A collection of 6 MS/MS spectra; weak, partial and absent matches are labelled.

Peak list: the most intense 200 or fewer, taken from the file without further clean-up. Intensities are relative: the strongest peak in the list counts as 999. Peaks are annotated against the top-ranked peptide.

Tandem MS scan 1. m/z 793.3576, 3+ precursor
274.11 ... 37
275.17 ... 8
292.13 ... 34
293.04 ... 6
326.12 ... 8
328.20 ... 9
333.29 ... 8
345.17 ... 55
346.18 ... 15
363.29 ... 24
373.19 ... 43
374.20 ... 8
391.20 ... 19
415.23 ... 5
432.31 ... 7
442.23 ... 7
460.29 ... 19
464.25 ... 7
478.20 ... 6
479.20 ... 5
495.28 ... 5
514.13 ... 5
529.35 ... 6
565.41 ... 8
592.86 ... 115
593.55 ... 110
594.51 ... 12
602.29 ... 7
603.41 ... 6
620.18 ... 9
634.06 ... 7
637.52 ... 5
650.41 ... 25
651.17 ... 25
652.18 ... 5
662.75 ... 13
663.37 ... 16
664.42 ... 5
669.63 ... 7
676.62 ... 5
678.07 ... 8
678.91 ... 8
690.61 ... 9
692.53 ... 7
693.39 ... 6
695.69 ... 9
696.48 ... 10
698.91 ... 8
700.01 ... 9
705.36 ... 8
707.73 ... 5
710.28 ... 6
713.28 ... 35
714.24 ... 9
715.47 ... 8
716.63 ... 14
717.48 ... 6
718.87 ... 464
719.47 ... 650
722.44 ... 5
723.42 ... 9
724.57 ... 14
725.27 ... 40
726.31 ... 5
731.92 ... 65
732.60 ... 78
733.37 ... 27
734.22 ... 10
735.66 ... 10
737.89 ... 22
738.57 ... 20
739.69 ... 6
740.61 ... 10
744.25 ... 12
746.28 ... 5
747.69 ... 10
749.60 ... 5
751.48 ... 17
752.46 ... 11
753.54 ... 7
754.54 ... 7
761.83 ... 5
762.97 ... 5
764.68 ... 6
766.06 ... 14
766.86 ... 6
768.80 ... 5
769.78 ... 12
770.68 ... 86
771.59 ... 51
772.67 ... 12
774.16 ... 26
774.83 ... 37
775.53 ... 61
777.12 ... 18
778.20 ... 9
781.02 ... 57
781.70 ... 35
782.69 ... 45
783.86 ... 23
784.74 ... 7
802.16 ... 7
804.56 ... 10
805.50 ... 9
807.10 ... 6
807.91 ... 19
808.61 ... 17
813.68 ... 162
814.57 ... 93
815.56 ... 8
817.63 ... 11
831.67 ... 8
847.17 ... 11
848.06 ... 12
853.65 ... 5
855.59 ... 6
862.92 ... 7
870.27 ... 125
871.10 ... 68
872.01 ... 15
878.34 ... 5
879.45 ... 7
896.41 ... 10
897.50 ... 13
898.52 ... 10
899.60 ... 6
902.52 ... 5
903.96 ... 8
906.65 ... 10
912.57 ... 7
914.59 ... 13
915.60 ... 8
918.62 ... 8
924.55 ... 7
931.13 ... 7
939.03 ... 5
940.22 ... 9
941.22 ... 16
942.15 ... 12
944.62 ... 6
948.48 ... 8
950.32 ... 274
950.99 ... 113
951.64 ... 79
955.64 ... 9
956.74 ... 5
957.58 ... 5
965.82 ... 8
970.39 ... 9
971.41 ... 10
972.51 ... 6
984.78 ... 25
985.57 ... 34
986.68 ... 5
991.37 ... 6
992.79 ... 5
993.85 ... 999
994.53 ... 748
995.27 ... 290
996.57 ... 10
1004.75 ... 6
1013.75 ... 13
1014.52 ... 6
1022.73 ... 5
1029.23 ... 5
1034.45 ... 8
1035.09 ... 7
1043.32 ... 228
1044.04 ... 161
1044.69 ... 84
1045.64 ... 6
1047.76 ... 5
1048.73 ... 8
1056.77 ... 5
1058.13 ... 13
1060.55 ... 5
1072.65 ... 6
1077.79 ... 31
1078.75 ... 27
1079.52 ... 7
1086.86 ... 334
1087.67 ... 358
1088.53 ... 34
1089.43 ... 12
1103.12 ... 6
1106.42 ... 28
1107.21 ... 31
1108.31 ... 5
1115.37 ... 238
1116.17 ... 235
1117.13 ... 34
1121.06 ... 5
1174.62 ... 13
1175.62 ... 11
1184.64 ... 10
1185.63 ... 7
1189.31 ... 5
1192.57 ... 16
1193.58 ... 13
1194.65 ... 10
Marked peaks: y8 2+ = 593.55 | y12 2+ = 870.27 | y13 2+ = 950.32 | y14 2+ = 993.85 | y15 2+ = 1043.32 | y16 2+ = 1086.86 | y17 2+ = 1115.37 | b3 = 292.13 | b3-H2O = 274.11 | b4-H2O = 373.19 | y11 2+ or b13 2+ = 813.68 | b4-H2O isotope = 374.20
Proposed sequence: FGSVSC[Carbamidomethyl]LYYDN[Deamidated]RYWTMWK with an M+1 precursor (about even, 60%) or FGSVSC[Carbamidomethyl]LYYDNRYWTMWK with an M+2 precursor (less likely, 25%)
The 1 Da shift has two readings: isotope or deamidation.
Precursor neutral mass: 2377.051 Da (M+1 peak)

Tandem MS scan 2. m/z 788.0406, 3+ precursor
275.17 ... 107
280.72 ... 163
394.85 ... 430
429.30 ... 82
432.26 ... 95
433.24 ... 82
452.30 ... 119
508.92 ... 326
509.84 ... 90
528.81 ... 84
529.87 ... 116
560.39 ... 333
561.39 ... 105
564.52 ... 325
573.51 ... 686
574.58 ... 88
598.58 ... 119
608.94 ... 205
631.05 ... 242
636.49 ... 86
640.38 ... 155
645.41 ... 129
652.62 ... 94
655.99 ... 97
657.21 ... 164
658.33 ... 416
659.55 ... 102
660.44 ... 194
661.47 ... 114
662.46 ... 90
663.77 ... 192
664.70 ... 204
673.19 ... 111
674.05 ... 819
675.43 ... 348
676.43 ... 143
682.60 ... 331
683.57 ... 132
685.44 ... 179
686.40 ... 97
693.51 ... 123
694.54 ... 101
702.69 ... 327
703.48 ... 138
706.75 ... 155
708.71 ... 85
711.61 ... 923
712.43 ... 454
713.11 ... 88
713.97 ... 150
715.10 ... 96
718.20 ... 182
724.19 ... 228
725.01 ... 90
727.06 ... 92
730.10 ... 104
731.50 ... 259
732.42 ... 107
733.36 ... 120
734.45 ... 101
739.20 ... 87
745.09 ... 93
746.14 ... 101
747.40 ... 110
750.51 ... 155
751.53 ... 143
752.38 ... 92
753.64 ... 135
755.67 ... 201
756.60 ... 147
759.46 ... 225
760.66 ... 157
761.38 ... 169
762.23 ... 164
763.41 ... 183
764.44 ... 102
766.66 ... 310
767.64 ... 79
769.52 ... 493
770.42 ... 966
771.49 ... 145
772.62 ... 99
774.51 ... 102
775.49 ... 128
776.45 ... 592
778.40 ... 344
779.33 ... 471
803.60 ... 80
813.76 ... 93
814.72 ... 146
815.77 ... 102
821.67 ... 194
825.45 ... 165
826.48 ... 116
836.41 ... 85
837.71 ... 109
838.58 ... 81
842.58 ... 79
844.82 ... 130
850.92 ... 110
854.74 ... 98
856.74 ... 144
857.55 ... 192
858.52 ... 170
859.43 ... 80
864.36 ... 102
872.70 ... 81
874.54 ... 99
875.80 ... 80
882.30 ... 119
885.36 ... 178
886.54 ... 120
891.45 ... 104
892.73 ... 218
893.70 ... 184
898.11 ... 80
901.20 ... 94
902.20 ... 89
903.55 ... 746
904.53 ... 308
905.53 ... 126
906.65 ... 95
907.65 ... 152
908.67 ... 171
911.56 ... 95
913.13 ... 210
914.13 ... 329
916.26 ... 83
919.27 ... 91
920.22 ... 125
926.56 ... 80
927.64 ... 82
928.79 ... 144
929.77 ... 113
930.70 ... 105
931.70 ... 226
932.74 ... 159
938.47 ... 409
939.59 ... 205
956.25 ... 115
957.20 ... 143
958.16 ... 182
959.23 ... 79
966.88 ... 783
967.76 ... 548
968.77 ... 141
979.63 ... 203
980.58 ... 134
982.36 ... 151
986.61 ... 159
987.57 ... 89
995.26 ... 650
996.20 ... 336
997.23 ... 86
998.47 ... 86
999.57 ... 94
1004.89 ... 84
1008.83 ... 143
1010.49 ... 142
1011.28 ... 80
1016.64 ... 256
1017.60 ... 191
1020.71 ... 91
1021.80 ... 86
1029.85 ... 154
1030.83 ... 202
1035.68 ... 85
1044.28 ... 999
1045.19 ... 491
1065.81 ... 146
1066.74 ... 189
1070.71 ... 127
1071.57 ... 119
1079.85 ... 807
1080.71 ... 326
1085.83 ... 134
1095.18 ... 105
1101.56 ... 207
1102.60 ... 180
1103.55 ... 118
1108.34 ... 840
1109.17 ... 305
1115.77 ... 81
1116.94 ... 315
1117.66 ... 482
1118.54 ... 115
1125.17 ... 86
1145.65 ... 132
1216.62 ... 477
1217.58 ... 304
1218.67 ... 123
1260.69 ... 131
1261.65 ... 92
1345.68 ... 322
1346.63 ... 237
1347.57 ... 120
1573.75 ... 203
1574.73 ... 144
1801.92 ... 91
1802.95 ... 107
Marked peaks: y3 = 275.17 | y5 = 560.39 | y6 = 675.43 | y7 2+ = 394.85 | y8 = 903.55 | y9 = 1016.64 | y9 2+ = 508.92 | y10 = 1145.65 | y10 2+ = 573.51 | y11 = 1260.69 | y11 2+ = 631.05 | b7 = 938.47 | b8 = 1101.56 | b9 = 1216.62 | b9 2+ = 608.94 | b10 = 1345.68 | b11 2+ = 730.10 | b12 = 1573.75 | b14 = 1801.92 | b15 2+ = 979.63 | b16 2+ = 1044.28 | b17 2+ = 1079.85 | b18 2+ = 1108.34 | b5-NH3 = 645.41 | b12-H2O 2+ = 778.40 | y5 isotope = 561.39 | y6 isotope = 676.43 | y8 isotope = 904.53 | b7 isotope = 939.59 | y9 isotope = 1017.60 | b8 isotope = 1102.60 | b9 isotope = 1217.58 | y11 isotope = 1261.65 | b10 isotope = 1346.63 | b12 isotope = 1574.73 | b14 isotope = 1802.95
Proposed sequence: INDRYEFYDELDLDREAGK with an M+1 precursor (almost certain, 98%)
Formula: C103H153N27O37 | Monoisotopic mass: 2360.0921 Da | Precursor neutral mass: 2361.100 Da (M+1 peak)

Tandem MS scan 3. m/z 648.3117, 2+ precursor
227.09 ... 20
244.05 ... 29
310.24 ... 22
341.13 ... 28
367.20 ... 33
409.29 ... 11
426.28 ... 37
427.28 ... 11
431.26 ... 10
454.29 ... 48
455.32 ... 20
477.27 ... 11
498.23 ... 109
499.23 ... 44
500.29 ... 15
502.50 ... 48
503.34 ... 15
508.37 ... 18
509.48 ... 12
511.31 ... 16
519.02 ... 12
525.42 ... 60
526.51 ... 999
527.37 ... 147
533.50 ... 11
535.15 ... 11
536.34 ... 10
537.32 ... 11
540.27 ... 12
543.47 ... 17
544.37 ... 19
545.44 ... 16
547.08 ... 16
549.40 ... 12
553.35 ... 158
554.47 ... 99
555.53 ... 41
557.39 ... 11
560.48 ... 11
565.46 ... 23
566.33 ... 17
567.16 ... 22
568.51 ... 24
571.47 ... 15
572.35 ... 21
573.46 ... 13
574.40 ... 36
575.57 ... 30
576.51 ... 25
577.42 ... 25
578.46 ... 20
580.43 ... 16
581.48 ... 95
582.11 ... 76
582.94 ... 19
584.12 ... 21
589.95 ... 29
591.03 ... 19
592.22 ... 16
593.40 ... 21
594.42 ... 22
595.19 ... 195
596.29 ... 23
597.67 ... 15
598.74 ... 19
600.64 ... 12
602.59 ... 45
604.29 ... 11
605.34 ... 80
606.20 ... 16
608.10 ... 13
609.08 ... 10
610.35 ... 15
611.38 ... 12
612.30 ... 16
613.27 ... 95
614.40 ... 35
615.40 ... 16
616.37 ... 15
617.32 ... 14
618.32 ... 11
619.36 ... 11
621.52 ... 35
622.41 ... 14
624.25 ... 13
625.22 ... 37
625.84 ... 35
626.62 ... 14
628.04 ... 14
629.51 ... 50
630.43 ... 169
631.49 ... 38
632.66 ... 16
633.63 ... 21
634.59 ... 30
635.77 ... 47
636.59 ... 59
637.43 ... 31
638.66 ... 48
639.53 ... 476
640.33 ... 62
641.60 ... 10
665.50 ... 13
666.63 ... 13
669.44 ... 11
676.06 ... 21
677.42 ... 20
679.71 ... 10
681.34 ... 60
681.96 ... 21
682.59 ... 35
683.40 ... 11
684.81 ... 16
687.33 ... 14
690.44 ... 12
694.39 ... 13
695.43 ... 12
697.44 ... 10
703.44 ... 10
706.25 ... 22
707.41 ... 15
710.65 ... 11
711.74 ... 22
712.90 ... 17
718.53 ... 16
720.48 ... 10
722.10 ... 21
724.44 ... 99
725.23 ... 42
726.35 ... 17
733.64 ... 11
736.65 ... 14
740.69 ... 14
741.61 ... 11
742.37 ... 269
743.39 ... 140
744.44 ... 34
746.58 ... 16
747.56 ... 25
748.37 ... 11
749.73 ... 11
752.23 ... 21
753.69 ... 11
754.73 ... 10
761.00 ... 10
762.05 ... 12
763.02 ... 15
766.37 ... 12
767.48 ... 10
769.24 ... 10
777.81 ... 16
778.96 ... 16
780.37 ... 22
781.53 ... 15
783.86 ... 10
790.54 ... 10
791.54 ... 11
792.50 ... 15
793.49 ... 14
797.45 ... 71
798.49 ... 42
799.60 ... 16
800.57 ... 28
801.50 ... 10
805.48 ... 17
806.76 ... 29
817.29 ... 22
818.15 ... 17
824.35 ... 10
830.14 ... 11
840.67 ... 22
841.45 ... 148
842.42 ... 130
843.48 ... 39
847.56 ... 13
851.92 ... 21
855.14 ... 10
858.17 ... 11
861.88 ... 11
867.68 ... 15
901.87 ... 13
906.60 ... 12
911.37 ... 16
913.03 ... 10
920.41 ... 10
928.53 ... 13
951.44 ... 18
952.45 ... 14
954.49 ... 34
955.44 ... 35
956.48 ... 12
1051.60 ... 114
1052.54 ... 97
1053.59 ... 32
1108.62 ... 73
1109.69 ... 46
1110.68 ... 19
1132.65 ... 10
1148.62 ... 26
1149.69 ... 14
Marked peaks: y2 = 310.24 | y3 = 367.20 | y4 = 498.23 | y5 = 613.27 | y6 = 742.37 | y7 = 841.45 | y8 = 954.49 | y9 = 1051.60 | y9 2+ = 526.51 | y10 = 1108.62 | b3 = 341.13 | b4 = 454.29 | b5 = 553.35 | b7 = 797.45 | b10 = 1148.62 | y6-H2O = 724.44 | a4 = 426.28 | a5 = 525.42 | b4 isotope = 455.32 | y4 isotope = 499.23 | y5 isotope = 614.40 | y6 isotope = 743.39 | b7 isotope = 798.49 | y9 isotope = 1052.54 | y10 isotope = 1109.69 | b10 isotope = 1149.69
Proposed sequence: WGPLVEDMGYK with an M+1 precursor (almost certain, 99%)
Formula: C60H87N13O17S | Monoisotopic mass: 1293.6064 Da | Precursor neutral mass: 1294.609 Da (M+1 peak)

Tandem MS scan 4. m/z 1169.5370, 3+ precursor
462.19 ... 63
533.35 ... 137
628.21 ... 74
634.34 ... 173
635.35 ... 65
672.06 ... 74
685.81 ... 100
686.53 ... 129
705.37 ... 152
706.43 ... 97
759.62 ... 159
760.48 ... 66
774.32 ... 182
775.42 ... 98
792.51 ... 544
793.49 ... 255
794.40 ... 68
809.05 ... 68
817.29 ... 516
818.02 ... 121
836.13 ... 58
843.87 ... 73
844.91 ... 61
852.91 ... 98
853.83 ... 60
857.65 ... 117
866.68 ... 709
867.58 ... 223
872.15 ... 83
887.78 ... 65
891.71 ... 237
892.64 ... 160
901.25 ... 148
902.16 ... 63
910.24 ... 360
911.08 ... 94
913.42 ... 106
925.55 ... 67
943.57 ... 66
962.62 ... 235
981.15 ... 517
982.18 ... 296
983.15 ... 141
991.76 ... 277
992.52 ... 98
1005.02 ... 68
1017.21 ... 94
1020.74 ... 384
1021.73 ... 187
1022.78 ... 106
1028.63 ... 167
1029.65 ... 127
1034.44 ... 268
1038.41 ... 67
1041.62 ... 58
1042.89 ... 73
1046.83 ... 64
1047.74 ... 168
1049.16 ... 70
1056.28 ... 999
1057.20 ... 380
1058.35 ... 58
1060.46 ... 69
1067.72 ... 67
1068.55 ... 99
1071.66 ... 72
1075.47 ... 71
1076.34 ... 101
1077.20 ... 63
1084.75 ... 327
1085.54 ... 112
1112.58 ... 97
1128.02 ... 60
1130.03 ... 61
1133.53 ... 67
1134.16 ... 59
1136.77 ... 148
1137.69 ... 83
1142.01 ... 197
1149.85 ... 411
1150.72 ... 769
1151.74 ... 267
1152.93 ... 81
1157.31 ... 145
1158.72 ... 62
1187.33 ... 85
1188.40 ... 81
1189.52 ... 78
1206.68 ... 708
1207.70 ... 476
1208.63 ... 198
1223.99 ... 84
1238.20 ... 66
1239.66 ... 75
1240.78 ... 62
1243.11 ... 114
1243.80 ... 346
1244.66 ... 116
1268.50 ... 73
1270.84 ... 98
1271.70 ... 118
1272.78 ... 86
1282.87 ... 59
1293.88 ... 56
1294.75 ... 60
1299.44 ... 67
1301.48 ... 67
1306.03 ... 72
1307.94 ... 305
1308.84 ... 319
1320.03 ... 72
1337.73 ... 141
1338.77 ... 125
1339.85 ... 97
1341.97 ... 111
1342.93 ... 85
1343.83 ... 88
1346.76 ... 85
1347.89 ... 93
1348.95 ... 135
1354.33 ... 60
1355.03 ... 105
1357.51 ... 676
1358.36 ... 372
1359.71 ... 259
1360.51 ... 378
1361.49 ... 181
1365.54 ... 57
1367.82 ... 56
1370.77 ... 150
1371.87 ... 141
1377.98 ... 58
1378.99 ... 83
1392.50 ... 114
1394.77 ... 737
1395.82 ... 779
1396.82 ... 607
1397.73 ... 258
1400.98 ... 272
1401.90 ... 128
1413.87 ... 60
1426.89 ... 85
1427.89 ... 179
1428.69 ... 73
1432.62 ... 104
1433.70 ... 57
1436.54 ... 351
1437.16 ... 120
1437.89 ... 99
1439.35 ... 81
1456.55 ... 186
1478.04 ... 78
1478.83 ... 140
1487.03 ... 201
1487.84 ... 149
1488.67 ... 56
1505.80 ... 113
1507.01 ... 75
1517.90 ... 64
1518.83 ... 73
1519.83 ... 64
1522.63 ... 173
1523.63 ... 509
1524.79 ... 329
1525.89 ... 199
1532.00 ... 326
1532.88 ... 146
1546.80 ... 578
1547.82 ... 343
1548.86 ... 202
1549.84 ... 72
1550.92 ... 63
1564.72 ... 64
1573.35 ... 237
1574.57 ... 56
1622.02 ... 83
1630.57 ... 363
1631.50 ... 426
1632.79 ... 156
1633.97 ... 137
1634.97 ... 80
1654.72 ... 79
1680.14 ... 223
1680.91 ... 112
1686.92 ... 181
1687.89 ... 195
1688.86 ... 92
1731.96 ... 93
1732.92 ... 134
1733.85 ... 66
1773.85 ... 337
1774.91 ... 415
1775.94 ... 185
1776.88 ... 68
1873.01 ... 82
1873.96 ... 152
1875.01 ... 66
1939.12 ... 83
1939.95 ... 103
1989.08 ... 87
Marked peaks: y5 = 533.35 | y6 = 634.34 | y7 = 705.37 | y8 = 792.51 | y9 = 891.71 | y10 = 1020.74 | y11 = 1149.85 | y12 = 1206.68 | y13 = 1337.73 | y14 = 1394.77 | y15 = 1523.63 | y16 = 1686.92 | y17 = 1773.85 | y17 2+ = 887.78 | y18 = 1873.01 | y23 2+ = 1239.66 | y28 2+ = 1532.00 | b8 = 913.42 | b9 = 1028.63 | b12 2+ = 686.53 | b13 = 1518.83 | b15 = 1732.92 | b20 2+ = 1150.72 | b22 2+ = 1243.80 | b23 2+ = 1307.94 | b24 2+ = 1357.51 | b26 2+ = 1436.54 | b29 2+ = 1573.35 | b30 2+ = 1630.57 | y15-H2O = 1505.80 | y6 isotope = 635.35 | y8 isotope = 793.49 | y9 isotope = 892.64 | y10 isotope = 1021.73 | b9 isotope = 1029.65 | y12 isotope = 1207.70 | y13 isotope = 1338.77 | y14 isotope = 1395.82 | b13 isotope = 1519.83 | y15 isotope = 1524.79 | y16 isotope = 1687.89 | b15 isotope = 1733.85 | y17 isotope = 1774.91
Proposed sequence: AKEDALREDEN[Deamidated]VFDVSYEGMGEEVSATATDVK with an M+1 precursor (highly likely, 90%)
Formula: C147H229N37O60S | Monoisotopic mass: 3504.5726 Da | Precursor neutral mass: 3505.589 Da (M+1 peak)

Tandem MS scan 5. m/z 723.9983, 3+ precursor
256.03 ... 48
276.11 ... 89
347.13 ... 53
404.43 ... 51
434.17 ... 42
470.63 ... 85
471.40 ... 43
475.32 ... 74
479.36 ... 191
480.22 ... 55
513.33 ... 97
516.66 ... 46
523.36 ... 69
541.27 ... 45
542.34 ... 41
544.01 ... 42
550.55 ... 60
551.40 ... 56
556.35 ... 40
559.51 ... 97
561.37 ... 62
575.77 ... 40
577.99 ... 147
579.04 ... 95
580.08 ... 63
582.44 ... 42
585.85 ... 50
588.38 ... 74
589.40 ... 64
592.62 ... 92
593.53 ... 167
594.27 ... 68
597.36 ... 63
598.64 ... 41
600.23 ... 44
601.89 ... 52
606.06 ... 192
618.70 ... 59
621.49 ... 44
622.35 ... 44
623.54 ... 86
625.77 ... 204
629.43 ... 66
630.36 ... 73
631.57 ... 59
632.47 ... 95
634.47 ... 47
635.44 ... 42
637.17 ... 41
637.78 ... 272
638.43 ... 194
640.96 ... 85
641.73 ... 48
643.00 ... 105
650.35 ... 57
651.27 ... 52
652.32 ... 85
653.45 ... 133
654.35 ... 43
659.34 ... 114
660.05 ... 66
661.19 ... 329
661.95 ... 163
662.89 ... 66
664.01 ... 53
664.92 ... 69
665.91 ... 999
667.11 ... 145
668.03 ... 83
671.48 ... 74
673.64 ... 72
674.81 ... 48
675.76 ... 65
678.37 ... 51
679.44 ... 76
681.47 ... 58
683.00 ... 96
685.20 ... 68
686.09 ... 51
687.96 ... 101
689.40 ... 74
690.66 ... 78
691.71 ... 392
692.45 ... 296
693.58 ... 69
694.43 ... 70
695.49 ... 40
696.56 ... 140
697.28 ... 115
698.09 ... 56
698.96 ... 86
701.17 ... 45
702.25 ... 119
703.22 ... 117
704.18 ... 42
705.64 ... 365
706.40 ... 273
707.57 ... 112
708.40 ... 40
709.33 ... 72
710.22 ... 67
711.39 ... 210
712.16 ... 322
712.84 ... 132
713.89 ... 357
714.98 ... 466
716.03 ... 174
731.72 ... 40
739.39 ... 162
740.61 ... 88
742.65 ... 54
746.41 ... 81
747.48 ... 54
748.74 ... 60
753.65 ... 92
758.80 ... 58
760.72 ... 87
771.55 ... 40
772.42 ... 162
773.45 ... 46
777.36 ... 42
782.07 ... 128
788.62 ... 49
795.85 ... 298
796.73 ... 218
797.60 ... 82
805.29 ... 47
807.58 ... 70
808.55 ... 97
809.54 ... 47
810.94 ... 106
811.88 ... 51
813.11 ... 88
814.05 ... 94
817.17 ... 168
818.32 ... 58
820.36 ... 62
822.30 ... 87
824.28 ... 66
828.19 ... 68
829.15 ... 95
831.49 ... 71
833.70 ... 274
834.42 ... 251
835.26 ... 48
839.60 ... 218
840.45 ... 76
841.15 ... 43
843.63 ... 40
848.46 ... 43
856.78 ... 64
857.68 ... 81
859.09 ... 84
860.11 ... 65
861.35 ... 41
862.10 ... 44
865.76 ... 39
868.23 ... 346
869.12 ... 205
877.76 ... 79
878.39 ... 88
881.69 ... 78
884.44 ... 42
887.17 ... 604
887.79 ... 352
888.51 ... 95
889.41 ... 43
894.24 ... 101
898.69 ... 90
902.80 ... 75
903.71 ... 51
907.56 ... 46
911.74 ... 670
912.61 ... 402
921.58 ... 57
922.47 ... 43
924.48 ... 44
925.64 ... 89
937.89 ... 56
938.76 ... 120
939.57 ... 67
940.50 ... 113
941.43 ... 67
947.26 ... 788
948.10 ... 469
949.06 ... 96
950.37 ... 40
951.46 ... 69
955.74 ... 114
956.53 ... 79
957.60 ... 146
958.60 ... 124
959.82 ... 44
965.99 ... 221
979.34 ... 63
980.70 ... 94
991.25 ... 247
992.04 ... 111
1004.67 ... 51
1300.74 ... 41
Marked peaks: -
Proposed sequence: no confident match
Precursor neutral mass: 2168.973 Da

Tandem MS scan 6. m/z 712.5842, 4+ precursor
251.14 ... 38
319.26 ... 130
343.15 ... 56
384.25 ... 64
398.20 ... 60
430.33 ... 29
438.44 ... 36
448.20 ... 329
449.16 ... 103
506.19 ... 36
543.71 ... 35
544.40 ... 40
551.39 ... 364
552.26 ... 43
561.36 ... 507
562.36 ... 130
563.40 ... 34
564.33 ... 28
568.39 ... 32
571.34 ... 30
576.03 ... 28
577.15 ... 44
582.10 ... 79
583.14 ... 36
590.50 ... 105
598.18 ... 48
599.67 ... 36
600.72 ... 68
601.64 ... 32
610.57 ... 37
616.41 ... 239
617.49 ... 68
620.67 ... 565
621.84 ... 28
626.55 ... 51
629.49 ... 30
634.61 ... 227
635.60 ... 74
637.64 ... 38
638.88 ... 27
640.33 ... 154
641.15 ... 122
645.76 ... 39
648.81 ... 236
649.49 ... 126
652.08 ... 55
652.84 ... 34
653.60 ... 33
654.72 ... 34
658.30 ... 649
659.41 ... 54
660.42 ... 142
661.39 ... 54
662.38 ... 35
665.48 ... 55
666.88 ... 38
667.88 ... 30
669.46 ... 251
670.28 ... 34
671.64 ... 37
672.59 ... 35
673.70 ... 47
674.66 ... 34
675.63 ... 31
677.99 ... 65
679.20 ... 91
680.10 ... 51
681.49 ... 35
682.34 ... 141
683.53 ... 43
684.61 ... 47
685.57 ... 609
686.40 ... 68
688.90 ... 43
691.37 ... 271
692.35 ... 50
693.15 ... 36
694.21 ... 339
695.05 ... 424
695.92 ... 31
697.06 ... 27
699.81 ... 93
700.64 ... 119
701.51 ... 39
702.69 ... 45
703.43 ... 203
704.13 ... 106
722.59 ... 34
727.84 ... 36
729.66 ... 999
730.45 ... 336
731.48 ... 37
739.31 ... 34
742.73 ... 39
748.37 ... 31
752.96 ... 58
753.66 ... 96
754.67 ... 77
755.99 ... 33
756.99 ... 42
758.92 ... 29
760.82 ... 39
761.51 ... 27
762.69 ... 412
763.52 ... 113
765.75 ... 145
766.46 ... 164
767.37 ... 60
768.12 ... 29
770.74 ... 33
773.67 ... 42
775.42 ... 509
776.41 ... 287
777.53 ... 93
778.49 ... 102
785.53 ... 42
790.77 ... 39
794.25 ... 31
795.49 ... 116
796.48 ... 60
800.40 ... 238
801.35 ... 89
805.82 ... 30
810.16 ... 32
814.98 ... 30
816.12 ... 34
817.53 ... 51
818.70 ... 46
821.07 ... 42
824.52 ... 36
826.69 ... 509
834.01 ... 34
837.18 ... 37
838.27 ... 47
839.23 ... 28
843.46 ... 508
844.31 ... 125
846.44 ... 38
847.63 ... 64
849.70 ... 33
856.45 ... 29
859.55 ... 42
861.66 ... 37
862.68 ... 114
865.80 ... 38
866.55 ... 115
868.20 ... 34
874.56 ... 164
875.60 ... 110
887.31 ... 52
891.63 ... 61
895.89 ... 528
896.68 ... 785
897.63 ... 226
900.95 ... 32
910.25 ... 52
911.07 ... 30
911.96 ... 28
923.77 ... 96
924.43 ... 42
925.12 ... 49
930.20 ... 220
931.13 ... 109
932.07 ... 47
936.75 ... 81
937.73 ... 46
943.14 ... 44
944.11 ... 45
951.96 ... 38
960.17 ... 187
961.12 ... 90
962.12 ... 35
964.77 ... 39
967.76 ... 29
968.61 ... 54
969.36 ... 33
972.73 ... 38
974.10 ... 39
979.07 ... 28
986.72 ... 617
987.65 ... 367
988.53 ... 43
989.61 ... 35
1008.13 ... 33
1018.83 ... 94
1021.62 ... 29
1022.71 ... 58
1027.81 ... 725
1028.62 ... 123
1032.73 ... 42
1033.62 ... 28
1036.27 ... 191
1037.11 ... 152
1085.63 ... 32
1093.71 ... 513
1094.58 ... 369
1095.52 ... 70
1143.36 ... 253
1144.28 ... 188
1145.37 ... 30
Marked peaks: y3 = 319.26 | y4 = 448.20 | y5 = 561.36 | y6 = 660.42 | y7 = 775.42 | y8 = 874.56 | b5 = 551.39 | b16 2+ = 930.20 | b16 3+ = 620.67 | b17 2+ = 986.72 | b17 3+ = 658.30 | b18 2+ = 1036.27 | b19 2+ = 1093.71 | b19 3+ = 729.66 | b20 2+ = 1143.36 | b20 3+ = 762.69 | b22 3+ = 843.46 | y4 isotope = 449.16 | b5 isotope = 552.26 | y5 isotope = 562.36 | y6 isotope = 661.39 | y7 isotope = 776.41 | y8 isotope = 875.60
Proposed sequence: IHNADIHMTDDHDLDDLVDVIEGSR with an M+2 precursor (almost certain, 99%)
Formula: C118H185N35O45S | Monoisotopic mass: 2844.2984 Da | Precursor neutral mass: 2846.308 Da (M+2 peak)

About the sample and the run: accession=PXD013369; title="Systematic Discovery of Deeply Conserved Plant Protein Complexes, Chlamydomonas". The analysed material came from Chlamydomonas reinhardtii. Conditions of this sample: run type: fraction series; strain: UTEX 2337 (cell wall-less); material: whole cells; extract: nuclear extract (CelLytic PN kit); method: size exclusion fractionation (BioSep-SEC-s4000), Orbitrap Fusion; fraction: 27. Digestion protease: trypsin. Expect fragment mass errors of up to 0.5 m/z.